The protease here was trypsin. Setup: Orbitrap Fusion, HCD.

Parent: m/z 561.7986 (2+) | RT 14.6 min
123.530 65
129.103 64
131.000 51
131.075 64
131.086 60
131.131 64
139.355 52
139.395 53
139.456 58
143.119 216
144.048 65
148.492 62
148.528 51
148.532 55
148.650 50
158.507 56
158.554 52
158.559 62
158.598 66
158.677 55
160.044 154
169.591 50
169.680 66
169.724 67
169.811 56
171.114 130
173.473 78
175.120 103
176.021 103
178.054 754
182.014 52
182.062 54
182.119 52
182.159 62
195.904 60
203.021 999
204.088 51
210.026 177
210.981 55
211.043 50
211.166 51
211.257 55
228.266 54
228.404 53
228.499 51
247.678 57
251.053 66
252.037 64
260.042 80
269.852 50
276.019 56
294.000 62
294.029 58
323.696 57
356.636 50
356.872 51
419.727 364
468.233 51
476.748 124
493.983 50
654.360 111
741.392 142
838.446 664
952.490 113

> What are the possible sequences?
GLNPSSTYKR (confidence 99%)

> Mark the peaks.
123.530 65 unknown
129.103 64 unknown
131.000 51 unknown
131.075 64 unknown
131.086 60 unknown
131.131 64 unknown
139.355 52 unknown
139.395 53 unknown
139.456 58 unknown
143.119 216 a_2
144.048 65 unknown
148.492 62 unknown
148.528 51 unknown
148.532 55 unknown
148.650 50 unknown
158.507 56 unknown
158.554 52 unknown
158.559 62 unknown
158.598 66 unknown
158.677 55 unknown
160.044 154 unknown
169.591 50 unknown
169.680 66 unknown
169.724 67 unknown
169.811 56 unknown
171.114 130 b_2
173.473 78 unknown
175.120 103 y_1
176.021 103 unknown
178.054 754 unknown
182.014 52 unknown
182.062 54 unknown
182.119 52 unknown
182.159 62 unknown
195.904 60 unknown
203.021 999 unknown
204.088 51 unknown
210.026 177 unknown
210.981 55 unknown
211.043 50 unknown
211.166 51 unknown
211.257 55 unknown
228.266 54 unknown
228.404 53 unknown
228.499 51 unknown
247.678 57 unknown
251.053 66 unknown
252.037 64 unknown
260.042 80 unknown
269.852 50 unknown
276.019 56 unknown
294.000 62 unknown
294.029 58 unknown
323.696 57 unknown
356.636 50 unknown
356.872 51 unknown
419.727 364 y_7^2
468.233 51 y_8-17^2
476.748 124 y_8^2
493.983 50 unknown
654.360 111 y_5
741.392 142 y_6
838.446 664 y_7
952.490 113 y_8